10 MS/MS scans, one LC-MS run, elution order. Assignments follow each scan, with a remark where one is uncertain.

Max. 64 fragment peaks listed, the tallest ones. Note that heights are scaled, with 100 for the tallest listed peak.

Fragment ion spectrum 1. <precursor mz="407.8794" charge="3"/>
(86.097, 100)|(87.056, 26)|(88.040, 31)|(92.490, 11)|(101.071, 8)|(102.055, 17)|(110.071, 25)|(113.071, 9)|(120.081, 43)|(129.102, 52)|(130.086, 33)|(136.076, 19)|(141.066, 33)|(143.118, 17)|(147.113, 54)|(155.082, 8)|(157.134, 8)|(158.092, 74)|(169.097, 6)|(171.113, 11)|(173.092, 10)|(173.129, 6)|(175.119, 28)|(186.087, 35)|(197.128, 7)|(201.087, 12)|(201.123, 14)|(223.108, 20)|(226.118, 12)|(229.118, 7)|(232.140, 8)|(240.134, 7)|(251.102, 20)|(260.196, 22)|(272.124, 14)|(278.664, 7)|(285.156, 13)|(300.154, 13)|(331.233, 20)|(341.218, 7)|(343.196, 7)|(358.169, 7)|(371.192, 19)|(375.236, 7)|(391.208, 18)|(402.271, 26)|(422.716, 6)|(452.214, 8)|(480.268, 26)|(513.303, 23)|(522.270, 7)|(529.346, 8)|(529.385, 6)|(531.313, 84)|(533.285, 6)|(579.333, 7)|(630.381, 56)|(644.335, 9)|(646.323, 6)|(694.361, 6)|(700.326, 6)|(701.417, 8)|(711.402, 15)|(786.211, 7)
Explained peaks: {"175.119": "y(1)", "480.268": "y(4)", "579.333": "y(5)", "694.361": "y(6)", "229.118": "b(2)", "300.154": "b(3)", "158.092": "y(1)-NH3", "201.123": "a(2)", "88.040": "immonium D", "102.055": "immonium E", "110.071": "immonium H"}
Match: VEAEVDVPAHR [very high, 98%]
Chemical formula: C52H84N16O18

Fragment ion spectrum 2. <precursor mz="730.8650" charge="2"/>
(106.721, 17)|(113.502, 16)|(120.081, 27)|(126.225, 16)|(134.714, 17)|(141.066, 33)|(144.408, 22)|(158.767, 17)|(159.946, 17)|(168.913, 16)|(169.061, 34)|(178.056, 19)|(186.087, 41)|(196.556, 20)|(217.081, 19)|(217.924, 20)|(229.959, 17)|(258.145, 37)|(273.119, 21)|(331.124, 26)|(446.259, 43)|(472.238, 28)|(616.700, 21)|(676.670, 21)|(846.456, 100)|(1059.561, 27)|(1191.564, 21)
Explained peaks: {"446.259": "y(4)", "846.456": "y(8)", "1059.561": "y(10)", "186.087": "b(2)", "273.119": "b(3)", "258.145": "y(2)-H2O", "169.061": "b(2)-NH3", "217.081": "int(SE)", "331.124": "int(NSE)"}
Match: ANSENVDSVVAVEK [high, 90%]
Chemical formula: C60H101N17O25

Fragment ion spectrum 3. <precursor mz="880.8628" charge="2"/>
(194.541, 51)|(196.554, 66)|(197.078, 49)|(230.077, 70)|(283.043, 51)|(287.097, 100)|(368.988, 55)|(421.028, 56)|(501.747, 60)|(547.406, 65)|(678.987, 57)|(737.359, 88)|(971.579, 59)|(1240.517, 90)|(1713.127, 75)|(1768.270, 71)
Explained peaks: {"737.359": "y(7)", "1240.517": "y(11)", "230.077": "b(2)", "287.097": "b(3)"}
Match: DNGAYDC[+57.0215]EVSGNGQFK [high, 90%]
Chemical formula: C72H105N21O29S

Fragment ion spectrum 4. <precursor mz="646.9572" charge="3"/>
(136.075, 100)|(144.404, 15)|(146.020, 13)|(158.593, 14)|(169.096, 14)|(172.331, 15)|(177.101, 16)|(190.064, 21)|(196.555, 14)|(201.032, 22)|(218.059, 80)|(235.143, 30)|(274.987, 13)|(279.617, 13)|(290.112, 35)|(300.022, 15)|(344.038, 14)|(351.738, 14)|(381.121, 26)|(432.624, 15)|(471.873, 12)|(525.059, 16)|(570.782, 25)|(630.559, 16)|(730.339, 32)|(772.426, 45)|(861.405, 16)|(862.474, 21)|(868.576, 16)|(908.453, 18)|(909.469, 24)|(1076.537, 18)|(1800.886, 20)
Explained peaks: {"772.426": "y(8)", "570.782": "y(11)²⁺", "730.339": "y(14)²⁺", "861.405": "y(16)²⁺", "218.059": "b(2)", "381.121": "b(3)", "190.064": "a(2)", "136.075": "immonium Y"}
Match: GC[+57.0215]YVGFDC[+57.0215]AHAAGNAQLK [high, 90%]
Chemical formula: C82H123N25O26S2

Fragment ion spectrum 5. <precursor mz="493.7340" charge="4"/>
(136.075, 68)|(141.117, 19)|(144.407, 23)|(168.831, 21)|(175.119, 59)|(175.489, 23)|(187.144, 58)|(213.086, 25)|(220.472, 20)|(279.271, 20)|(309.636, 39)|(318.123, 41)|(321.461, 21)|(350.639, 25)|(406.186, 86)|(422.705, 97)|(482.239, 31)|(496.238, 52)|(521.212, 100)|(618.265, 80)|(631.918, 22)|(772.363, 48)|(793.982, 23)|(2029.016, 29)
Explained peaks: {"175.119": "y(1)", "406.186": "y(3)", "521.212": "y(4)", "618.265": "y(5)", "309.636": "y(5)²⁺", "422.705": "b(8)²⁺", "496.238": "b(9)²⁺", "318.123": "y(2)-NH3", "213.086": "int(PD)", "136.075": "immonium Y"}
Match: NGVEHVHAFIYSPDAC[+57.0215]R [high, 90%]
Chemical formula: C86H126N26O26S

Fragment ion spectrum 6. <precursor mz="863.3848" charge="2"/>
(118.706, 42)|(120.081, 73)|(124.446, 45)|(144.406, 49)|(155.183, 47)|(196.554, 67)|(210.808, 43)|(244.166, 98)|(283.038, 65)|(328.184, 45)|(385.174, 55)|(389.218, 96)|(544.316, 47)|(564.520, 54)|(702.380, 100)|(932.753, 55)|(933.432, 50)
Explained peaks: {"244.166": "y(2)", "702.380": "y(6)", "389.218": "b(3)", "120.081": "immonium F"}
Match: FLQMC[+57.0215]NDDPDVFPK [low, 60%]

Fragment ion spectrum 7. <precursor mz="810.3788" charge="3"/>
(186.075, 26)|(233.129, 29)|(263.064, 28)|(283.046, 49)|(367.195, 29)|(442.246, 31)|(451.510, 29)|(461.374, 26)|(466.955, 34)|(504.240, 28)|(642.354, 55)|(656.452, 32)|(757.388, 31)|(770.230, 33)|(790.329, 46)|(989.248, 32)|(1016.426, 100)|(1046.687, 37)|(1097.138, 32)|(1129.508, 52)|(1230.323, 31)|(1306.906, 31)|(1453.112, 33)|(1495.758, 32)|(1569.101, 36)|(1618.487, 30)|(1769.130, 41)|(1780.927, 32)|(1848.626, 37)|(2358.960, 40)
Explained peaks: {"642.354": "y(6)", "757.388": "y(7)", "790.329": "b(7)", "1016.426": "b(9)", "1129.508": "b(10)"}
Match: TRPGC[+57.0215]SMPEIWDIEDPQNVGK [high, 90%]
Chemical formula: C103H161N29O35S2

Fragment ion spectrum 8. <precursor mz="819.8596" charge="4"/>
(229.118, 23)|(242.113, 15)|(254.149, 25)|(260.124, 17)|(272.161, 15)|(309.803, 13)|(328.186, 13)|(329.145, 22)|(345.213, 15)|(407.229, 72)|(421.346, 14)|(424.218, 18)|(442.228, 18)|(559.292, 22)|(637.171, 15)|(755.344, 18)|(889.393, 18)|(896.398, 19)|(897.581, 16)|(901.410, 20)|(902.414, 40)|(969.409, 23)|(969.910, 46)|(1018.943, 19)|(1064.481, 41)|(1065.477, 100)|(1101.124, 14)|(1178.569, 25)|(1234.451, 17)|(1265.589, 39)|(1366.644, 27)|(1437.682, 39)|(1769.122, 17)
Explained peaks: {"559.292": "y(9)²⁺", "889.393": "y(14)²⁺", "969.409": "y(15)²⁺", "1018.943": "y(16)²⁺", "229.118": "b(2)", "328.186": "b(3)", "896.398": "b(8)", "969.910": "y(15)²⁺ isotope"}
Match: VEVMHDGQWGTVC[+57.0215]DDEWDLRDAEVVC[+57.0215]R [high, 90%]
Chemical formula: C137H206N40O48S3

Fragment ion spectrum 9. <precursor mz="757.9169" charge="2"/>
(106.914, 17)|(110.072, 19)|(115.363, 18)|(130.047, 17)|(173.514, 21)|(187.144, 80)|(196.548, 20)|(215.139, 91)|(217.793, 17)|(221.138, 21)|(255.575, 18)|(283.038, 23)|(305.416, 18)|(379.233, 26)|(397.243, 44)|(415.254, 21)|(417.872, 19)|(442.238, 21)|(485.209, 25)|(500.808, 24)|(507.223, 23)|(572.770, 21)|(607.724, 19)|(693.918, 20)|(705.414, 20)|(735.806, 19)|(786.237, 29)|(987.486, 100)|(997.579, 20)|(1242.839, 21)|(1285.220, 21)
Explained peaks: {"507.223": "y(5)", "987.486": "y(10)", "215.139": "b(2)", "415.254": "b(4)", "397.243": "b(4)-H2O", "187.144": "a(2)"}
Match: TLLSLPGVQVGDMGK [high, 90%]
Chemical formula: C66H115N17O21S

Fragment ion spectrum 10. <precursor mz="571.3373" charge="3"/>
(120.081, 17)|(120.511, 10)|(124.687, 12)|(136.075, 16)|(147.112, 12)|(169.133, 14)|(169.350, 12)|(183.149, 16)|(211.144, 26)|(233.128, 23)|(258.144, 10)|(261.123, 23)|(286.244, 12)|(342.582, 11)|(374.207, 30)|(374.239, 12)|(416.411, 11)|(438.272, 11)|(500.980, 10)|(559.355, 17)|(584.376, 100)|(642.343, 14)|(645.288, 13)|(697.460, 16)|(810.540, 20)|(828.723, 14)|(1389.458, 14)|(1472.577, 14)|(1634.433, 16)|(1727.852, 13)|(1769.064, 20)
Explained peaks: {"147.112": "y(1)", "374.239": "y(3)", "584.376": "y(5)", "697.460": "y(6)", "810.540": "y(7)", "642.343": "b(7)", "258.144": "y(2)-NH3", "374.207": "int(PYL)", "438.272": "int(PLVQ)", "136.075": "immonium Y"}
Match: ITDVGGVPYLIPLVQK [high, 90%]
Chemical formula: C81H134N18O22

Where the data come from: This one is from Sparus aurata. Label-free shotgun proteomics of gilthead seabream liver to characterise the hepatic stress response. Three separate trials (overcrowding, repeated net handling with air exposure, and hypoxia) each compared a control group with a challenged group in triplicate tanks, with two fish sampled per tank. The sample: material: liver; trial: net handling; time: 45 days. Cleavage enzyme: trypsin. What were the spectra measured on? Q Exactive.